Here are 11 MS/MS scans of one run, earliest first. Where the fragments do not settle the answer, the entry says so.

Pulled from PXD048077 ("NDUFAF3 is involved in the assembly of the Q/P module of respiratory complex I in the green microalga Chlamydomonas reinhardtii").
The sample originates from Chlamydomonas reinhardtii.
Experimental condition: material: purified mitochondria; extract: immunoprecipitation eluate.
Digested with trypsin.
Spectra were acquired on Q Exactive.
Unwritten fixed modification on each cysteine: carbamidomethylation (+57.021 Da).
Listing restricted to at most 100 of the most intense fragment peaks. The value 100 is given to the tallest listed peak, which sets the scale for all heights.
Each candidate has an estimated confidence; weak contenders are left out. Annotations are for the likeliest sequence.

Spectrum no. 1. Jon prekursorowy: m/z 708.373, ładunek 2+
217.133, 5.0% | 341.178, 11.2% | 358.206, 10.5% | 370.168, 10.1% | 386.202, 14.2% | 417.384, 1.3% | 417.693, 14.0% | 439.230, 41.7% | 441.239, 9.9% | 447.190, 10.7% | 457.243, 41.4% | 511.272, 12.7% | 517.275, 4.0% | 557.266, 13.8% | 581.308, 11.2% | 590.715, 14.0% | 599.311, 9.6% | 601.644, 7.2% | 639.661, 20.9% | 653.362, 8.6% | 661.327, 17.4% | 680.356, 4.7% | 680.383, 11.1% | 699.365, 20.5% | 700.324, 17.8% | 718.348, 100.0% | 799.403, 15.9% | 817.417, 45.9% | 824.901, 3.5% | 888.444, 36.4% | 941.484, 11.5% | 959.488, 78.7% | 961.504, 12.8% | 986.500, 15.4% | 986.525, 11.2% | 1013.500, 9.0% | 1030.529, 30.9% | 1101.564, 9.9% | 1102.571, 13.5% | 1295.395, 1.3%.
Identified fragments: [(517.28, "y5"), (661.33, "y7 +SG"), (718.35, "y8 +G"), (817.42, "y9 +V"), (888.44, "y10 +A"), (959.49, "y11 +A"), (1030.53, "y12 +A"), (1101.56, "y13 +A"), (386.20, "b5"), (457.24, "b6 +A"), (599.31, "b8 +AA"), (986.50, "b13"), (557.27, "y6-NH3"), (700.32, "y8-H2O"), (799.40, "y9-H2O"), (941.48, "y11-H2O"), (1013.50, "y12-NH3"), (439.23, "b6-H2O"), (581.31, "b8-H2O"), (680.38, "b9-H2O"), (358.21, "a5"), (699.37, "precursor-H2O++"), (1102.57, "y13 isotope")]
Top hit: ATAAAAAAVGSGSGTPR - secure
PTMs: none | Elemental formula: C57H98N20O22 | Organism: Chlamydomonas reinhardtii | Observed mass: 1414.731 Da

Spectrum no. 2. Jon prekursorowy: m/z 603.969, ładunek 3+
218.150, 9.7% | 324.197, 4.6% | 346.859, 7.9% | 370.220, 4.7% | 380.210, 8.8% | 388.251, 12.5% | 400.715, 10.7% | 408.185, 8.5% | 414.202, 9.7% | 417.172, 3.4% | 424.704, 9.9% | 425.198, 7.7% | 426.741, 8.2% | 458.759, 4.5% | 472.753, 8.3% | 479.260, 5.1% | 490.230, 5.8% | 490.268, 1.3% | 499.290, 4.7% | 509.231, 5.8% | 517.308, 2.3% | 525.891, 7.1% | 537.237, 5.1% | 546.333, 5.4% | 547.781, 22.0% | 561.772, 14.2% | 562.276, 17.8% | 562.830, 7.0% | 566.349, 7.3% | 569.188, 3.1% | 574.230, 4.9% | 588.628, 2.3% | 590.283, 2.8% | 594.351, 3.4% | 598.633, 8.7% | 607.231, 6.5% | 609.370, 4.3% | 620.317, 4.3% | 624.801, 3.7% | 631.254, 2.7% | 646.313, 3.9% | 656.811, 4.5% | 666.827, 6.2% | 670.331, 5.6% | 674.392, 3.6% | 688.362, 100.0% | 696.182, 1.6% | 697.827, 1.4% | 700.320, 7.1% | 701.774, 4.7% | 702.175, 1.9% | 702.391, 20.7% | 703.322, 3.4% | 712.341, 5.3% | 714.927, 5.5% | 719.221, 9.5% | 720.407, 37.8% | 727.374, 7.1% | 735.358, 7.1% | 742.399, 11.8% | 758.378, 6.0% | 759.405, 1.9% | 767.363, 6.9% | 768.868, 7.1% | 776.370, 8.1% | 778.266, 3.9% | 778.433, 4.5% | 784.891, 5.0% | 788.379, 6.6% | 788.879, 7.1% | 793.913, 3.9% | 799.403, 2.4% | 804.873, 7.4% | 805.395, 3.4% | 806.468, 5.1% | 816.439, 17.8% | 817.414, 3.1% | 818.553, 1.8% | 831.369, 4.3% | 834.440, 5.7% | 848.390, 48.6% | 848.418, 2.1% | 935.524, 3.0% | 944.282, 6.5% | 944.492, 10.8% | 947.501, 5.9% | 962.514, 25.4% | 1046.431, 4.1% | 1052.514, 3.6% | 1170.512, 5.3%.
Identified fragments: [(218.15, "y2 +AK"), (388.25, "y4 +IG"), (688.36, "y7 +GN[Deamidated]Q"), (848.39, "y8 +C"), (424.70, "y8++"), (479.26, "b4"), (720.41, "b6 +IQ"), (834.44, "b8 +GG"), (962.51, "b9 +Q"), (561.77, "b10++ +C"), (590.28, "b11++ +G"), (499.29, "y5-NH3"), (831.37, "y8-NH3"), (537.24, "y11-NH3++"), (324.20, "b3-H2O"), (702.39, "b6-H2O"), (759.41, "b7-H2O"), (380.21, "b7-H2O++"), (816.44, "b8-H2O"), (817.41, "b8-NH3"), (944.49, "b9-H2O"), (472.75, "b9-H2O++"), (703.32, "b13-NH3++"), (788.38, "b15-NH3++"), (562.28, "b10++ isotope"), (788.88, "b15-NH3++ isotope")]
Top hit: EIVHIQGGQCGN[Deamidated]QIGAK - uncertain; EIVHIQGGQCGNQ[Deamidated]IGAK - uncertain
The peaks do not settle the modification site.
Organism: Chlamydomonas reinhardtii | Observed mass: 1808.885 Da

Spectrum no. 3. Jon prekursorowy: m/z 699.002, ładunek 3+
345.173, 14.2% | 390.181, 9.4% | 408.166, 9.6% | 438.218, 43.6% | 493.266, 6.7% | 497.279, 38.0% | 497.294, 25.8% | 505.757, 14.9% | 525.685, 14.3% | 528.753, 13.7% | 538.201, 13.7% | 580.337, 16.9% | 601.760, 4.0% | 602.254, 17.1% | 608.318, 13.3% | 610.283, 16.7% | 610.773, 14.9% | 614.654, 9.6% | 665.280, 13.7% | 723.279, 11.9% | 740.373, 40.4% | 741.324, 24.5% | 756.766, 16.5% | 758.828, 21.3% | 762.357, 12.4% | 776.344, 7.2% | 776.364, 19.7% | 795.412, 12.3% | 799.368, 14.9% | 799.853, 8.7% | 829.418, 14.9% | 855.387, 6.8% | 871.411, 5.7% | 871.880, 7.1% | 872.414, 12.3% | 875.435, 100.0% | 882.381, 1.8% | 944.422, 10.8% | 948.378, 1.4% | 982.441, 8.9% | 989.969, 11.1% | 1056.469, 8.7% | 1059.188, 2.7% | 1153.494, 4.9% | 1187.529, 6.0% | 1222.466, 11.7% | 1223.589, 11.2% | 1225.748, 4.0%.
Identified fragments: [(497.28, "y5"), (740.37, "y7 +NE"), (871.41, "y8 +M"), (1056.47, "y10 +GQ"), (528.75, "y10++"), (610.28, "y11++ +Y"), (776.36, "b7"), (875.44, "b8 +V"), (438.22, "b8++"), (1223.59, "b11 +YGQ"), (799.37, "b14++ +MNE"), (608.32, "y6-H2O"), (982.44, "y9-NH3"), (601.76, "y11-NH3++"), (390.18, "int KCT"), (872.41, "y8 isotope")]
Top hit: GESKCTLVYGQMNEPPGAR at M+1 - probable
PTMs: only the fixed ones | Elemental formula: C87H140N26O30S2 | Organism: Chlamydomonas reinhardtii | Observed mass: 2093.984 Da (M+1 peak)

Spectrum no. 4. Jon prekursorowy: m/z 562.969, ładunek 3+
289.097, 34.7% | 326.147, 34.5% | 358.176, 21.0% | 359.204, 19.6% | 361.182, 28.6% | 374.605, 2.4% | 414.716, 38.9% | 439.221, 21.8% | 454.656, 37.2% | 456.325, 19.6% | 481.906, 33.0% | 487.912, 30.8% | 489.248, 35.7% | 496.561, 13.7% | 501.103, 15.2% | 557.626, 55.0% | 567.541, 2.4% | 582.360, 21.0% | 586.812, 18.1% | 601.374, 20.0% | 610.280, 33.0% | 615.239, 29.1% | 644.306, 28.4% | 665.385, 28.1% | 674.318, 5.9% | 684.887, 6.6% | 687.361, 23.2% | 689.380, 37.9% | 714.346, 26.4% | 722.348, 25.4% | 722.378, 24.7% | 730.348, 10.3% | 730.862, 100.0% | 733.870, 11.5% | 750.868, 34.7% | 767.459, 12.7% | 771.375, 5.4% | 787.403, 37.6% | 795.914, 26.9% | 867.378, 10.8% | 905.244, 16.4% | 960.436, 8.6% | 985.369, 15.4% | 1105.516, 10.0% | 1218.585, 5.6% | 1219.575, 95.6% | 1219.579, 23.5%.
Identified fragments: [(361.18, "y3 +Q[Deamidated]GR"), (1105.52, "y9"), (1219.58, "y10 +N"), (674.32, "y11++ +Q"), (730.86, "y12++ +I"), (787.40, "y13++ +L"), (582.36, "b5"), (960.44, "y8-NH3"), (722.35, "y12-NH3++")]
Top hit: LLIQNQDEMIKQ[Deamidated]GR - favoured; LLIQNQ[Deamidated]DEMIKQGR - outside chance; LLIQN[Deamidated]QDEMIKQGR - outside chance
The peaks do not settle the modification site.
Organism: Chlamydomonas reinhardtii | Observed mass: 1685.885 Da

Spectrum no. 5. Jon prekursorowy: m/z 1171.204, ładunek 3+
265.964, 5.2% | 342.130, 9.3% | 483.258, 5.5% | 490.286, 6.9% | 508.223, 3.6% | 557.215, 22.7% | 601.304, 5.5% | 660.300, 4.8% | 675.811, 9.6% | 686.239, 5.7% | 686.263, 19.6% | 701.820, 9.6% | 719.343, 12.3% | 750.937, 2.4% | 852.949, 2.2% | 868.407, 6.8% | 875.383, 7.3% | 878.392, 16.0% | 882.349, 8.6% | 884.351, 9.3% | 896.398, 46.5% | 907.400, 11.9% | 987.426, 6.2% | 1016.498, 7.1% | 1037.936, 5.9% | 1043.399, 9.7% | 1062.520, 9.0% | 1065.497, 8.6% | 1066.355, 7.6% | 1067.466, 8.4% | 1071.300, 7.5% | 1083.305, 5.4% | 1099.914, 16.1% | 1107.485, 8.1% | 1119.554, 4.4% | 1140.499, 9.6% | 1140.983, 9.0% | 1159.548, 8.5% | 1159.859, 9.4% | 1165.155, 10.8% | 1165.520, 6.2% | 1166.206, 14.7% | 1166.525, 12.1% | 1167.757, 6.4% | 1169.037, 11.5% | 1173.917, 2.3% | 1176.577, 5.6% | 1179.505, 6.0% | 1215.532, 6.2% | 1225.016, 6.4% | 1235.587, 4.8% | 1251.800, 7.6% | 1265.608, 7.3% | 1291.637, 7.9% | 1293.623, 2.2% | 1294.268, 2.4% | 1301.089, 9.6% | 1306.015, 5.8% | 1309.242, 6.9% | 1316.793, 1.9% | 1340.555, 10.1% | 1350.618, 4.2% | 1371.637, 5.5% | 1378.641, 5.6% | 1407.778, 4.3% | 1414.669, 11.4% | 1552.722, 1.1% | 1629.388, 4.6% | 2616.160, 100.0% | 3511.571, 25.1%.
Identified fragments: [(1062.52, "y12"), (1119.55, "y13 +G"), (1176.58, "y14 +G"), (1350.62, "y16 +SS"), (675.81, "y16++"), (719.34, "y17++ +S"), (1067.47, "y25++"), (2616.16, "y31"), (557.22, "b5"), (686.26, "b6 +E"), (896.40, "b8 +PL"), (1291.64, "b13"), (1378.64, "b14 +S"), (1552.72, "b16 +SS"), (1159.55, "y14-NH3"), (1215.53, "y29-H2O++"), (878.39, "b8-H2O"), (868.41, "a8"), (1165.52, "precursor-NH3+++"), (3511.57, "precursor"), (342.13, "int PED"), (483.26, "int PAGLGS")]
Top hit: QSPEDEPLPAGLGSSSSSSSSSSSSGGN[Deamidated]GGGISSTGVGR - favoured
Observed mass: 3510.590 Da

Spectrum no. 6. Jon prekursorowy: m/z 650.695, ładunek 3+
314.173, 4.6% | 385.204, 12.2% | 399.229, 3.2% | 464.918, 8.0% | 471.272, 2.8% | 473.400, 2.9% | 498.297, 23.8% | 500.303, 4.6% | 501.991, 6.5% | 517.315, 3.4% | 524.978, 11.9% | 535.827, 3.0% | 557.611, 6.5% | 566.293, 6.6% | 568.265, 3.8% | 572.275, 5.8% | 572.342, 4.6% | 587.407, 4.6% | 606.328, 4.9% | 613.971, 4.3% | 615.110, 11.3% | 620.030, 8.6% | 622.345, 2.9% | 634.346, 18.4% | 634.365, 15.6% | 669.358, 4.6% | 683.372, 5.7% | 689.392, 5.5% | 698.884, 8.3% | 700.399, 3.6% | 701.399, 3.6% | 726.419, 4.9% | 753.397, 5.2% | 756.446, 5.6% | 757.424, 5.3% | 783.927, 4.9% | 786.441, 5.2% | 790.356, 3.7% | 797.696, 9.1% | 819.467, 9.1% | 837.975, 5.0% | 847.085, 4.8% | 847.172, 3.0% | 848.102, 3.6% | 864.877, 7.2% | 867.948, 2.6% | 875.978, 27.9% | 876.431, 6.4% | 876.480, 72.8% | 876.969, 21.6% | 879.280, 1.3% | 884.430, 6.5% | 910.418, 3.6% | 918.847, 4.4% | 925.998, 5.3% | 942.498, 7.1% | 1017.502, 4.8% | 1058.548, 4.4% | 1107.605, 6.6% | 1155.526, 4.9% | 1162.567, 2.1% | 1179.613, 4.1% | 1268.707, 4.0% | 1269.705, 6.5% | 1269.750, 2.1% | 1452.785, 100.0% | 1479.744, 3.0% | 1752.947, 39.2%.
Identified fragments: [(700.40, "y6"), (757.42, "y7 +G"), (634.35, "y12++"), (1452.79, "y14 +GQ"), (876.48, "y17++ +DAL"), (926.00, "y18++ +V"), (314.17, "b3 +VVD"), (385.20, "b4 +A"), (498.30, "b5 +L"), (683.37, "b7 +GQ"), (867.95, "y17-NH3++")]
Top hit: VVDALGQPIDGKGPLTN[Deamidated]VR - favoured
Observed mass: 1949.063 Da

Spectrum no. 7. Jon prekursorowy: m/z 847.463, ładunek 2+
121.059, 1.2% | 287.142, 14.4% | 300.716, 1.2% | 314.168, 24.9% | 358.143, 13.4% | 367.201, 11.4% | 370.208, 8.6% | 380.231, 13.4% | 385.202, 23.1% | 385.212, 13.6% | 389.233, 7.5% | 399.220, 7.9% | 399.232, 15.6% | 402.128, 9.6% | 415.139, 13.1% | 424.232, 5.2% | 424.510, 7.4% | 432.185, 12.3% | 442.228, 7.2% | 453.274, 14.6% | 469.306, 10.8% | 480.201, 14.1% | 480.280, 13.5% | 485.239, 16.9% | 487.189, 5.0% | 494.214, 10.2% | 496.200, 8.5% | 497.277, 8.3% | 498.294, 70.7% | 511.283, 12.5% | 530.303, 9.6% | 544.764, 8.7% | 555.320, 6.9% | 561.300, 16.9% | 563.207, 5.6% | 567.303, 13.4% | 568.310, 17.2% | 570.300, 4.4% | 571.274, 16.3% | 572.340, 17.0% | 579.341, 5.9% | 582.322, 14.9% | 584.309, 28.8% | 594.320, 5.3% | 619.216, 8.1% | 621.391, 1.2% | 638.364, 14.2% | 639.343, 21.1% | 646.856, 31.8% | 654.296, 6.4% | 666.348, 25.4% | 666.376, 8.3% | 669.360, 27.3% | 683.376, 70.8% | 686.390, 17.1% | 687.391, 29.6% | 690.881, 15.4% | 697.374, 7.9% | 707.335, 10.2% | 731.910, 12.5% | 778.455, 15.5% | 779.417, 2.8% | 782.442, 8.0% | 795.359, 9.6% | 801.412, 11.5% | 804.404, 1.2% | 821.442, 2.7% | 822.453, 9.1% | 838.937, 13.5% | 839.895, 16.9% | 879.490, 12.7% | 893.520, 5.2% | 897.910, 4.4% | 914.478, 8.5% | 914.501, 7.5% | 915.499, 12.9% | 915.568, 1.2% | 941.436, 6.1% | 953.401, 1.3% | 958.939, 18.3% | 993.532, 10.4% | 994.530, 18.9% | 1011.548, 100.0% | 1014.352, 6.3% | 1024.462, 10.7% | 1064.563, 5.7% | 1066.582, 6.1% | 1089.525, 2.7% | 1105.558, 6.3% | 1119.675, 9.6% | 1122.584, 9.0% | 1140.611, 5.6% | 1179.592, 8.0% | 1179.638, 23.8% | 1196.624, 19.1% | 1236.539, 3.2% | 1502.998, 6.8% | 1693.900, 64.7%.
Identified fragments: [(686.39, "y7"), (801.41, "y8 +D"), (914.50, "y9 +I"), (1011.55, "y10 +P"), (570.30, "y11++ +Q"), (1196.62, "y12 +G"), (690.88, "y14++ +AL"), (314.17, "b3 +VVD"), (385.21, "b4 +A"), (498.29, "b5 +L"), (555.32, "b6 +G"), (683.38, "b7 +Q"), (893.52, "b9 +PI"), (669.36, "y7-NH3"), (993.53, "y10-H2O"), (994.53, "y10-NH3"), (497.28, "y10-H2O++"), (1122.58, "y11-NH3"), (561.30, "y11-H2O++"), (1179.59, "y12-NH3"), (646.86, "y13-NH3++"), (367.20, "b4-H2O"), (480.28, "b5-H2O"), (666.35, "b7-NH3"), (838.94, "precursor-NH3++"), (370.21, "int ALGQ"), (568.31, "int PIDGKG")]
Top hit: VVDALGQPIDGKGPLTN - secure
PTMs: none | Elemental formula: C74H124N20O25 | Organism: Chlamydomonas reinhardtii | Observed mass: 1692.911 Da

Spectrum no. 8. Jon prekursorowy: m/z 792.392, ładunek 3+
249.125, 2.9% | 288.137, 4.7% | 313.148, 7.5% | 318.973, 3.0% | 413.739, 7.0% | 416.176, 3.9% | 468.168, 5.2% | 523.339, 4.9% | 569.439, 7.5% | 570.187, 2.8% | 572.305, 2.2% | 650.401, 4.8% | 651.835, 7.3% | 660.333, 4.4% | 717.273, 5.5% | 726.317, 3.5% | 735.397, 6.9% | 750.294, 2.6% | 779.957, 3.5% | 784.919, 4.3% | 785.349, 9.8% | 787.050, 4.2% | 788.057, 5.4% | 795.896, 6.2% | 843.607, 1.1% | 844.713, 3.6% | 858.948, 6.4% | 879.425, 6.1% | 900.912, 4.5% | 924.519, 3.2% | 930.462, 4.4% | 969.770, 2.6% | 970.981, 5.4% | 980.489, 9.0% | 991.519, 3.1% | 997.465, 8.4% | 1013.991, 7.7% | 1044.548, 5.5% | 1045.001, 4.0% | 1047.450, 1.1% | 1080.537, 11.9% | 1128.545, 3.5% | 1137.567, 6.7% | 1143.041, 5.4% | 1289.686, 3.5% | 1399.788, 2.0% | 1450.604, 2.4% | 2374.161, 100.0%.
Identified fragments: [(785.35, "y7"), (735.40, "y13++"), (784.92, "y14++ +V"), (980.49, "y17++ +N[Deamidated]EF"), (1045.00, "y18++ +E"), (1080.54, "y19++ +A"), (1137.57, "y20++ +N"), (416.18, "b4"), (795.90, "b14++"), (1128.55, "y20-H2O++")]
Top hit: TNAEN[Deamidated]EFVTIKKDVDGAYMTK - uncertain
Observed mass: 2374.154 Da

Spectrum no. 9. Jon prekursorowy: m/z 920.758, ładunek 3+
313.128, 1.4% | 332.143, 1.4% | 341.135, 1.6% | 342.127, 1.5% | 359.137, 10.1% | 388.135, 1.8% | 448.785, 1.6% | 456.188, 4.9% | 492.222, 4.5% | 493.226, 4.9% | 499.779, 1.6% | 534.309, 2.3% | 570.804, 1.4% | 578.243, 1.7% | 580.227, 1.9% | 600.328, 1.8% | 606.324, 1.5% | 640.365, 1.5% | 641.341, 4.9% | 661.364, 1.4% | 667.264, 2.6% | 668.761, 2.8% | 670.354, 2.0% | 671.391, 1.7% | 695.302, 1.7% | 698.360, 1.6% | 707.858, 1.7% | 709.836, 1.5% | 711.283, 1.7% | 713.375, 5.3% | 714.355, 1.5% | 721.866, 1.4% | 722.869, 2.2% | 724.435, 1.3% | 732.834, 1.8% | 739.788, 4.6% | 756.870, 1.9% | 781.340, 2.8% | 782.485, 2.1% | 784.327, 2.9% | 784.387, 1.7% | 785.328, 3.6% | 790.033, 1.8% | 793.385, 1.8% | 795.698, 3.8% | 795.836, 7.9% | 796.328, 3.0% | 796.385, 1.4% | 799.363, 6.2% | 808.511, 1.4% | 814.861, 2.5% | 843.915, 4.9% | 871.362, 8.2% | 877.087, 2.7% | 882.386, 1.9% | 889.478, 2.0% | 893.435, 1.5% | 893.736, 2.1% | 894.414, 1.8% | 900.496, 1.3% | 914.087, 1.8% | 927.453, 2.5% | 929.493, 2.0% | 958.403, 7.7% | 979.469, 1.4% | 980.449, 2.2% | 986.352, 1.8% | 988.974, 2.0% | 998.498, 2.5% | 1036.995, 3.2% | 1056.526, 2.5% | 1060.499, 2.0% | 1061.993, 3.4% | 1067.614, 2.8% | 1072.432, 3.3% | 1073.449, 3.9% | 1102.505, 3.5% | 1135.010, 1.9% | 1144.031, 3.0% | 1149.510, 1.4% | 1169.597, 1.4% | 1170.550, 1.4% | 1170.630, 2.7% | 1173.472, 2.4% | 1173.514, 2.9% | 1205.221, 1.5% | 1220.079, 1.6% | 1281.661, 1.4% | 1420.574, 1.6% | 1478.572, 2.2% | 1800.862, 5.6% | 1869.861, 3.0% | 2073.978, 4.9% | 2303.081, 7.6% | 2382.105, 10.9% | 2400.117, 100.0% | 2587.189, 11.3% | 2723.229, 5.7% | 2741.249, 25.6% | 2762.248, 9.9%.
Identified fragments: [(492.22, "y4"), (784.33, "y6 +YE"), (871.36, "y7 +S"), (958.40, "y8 +S"), (1072.43, "y9 +N"), (1173.47, "y10 +T"), (667.26, "y11++ +C"), (1420.57, "y12 +S"), (795.84, "y14++ +IG"), (980.45, "y18++"), (1037.00, "y19++ +L"), (2303.08, "y21 +TE"), (2400.12, "y22 +P"), (359.14, "b3 +N[Deamidated]GW"), (456.19, "b4 +P"), (799.36, "b7 +TEL"), (927.45, "b8 +K"), (998.50, "b9 +A"), (1281.66, "b12 +GLI"), (641.34, "b12++"), (713.38, "b14++ +GS"), (793.39, "b15++ +C"), (843.92, "b16++ +T"), (1800.86, "b17 +N"), (578.24, "y10-H2O++"), (2382.11, "y22-H2O"), (781.34, "b7-H2O"), (784.39, "b15-H2O++"), (1869.86, "b18-H2O"), (979.47, "b19-NH3++"), (1060.50, "b20-H2O++"), (914.09, "precursor-H2O+++"), (640.37, "int PTELKA"), (785.33, "y6 isotope")]
Top hit: N[Deamidated]GWPTELKAGLIGSCTNSSYEDMAR at M+2 - probable
PTMs: deamidation on N1 | Elemental formula: C116H180N32O42S2 | Organism: Chlamydomonas reinhardtii | Observed mass: 2759.252 Da (M+2 peak)

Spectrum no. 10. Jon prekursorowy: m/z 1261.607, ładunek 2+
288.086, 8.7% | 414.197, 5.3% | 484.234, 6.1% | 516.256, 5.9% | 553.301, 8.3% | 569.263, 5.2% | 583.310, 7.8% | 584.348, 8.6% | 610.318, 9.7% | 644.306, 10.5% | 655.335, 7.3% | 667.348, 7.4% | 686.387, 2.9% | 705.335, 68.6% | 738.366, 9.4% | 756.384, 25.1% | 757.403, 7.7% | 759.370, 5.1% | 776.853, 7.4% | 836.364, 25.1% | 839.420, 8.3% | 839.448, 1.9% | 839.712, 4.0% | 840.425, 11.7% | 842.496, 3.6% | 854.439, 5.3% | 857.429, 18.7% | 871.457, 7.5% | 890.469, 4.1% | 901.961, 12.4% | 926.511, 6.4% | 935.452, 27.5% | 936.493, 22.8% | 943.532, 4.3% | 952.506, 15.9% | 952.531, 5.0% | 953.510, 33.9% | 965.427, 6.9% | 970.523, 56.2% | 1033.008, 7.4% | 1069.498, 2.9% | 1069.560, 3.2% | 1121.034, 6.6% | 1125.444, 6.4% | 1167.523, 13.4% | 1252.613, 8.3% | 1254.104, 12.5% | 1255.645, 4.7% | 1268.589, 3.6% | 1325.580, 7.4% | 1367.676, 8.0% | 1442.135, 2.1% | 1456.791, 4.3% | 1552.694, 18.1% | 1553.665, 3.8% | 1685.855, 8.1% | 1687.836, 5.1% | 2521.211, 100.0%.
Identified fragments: [(705.34, "y6"), (836.36, "y7 +M"), (935.45, "y8 +V"), (1167.52, "y10 +TM"), (1268.59, "y11 +T"), (1325.58, "y12 +G"), (756.38, "b8"), (857.43, "b9 +T"), (970.52, "b10 +L"), (1685.86, "b17"), (738.37, "b8-H2O"), (839.42, "b9-H2O"), (840.43, "b9-NH3"), (952.51, "b10-H2O"), (953.51, "b10-NH3"), (1252.61, "precursor-NH3++"), (2521.21, "precursor")]
Top hit: TADVAGQITLPEGTTMVMPGDNFR at M+1 - probable
PTMs: none | Elemental formula: C107H173N29O37S2 | Organism: Chlamydomonas reinhardtii | Observed mass: 2521.199 Da (M+1 peak)

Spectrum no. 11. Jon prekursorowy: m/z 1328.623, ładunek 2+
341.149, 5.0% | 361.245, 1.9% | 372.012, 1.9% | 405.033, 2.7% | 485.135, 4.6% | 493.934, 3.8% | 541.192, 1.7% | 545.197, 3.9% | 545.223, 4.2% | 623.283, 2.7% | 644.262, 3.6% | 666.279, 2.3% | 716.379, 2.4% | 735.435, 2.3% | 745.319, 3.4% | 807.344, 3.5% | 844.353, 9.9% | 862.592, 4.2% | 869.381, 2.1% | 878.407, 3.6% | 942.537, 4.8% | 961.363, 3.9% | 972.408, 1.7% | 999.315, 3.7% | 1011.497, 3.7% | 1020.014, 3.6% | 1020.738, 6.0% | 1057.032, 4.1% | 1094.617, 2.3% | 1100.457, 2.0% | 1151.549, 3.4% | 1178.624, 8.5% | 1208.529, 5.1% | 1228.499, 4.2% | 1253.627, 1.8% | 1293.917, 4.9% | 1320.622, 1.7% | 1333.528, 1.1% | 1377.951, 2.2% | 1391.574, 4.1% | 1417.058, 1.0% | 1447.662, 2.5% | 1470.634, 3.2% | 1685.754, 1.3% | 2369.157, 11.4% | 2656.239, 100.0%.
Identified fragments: [(361.25, "y3 +LTK"), (735.44, "y7"), (1178.62, "y11"), (2369.16, "y22"), (545.20, "b5"), (644.26, "b6 +V"), (844.35, "b8 +EA"), (972.41, "b10 +AG"), (1100.46, "b11 +Q"), (1228.50, "b12 +Q"), (1391.57, "b13 +Y"), (2656.24, "precursor")]
Top hit: N[Deamidated]GDAWVEAAGQQYSPSQMGAFVLTK - probable
PTMs: deamidation on N1 | Elemental formula: C117H174N30O39S | Organism: Chlamydomonas reinhardtii | Observed mass: 2655.231 Da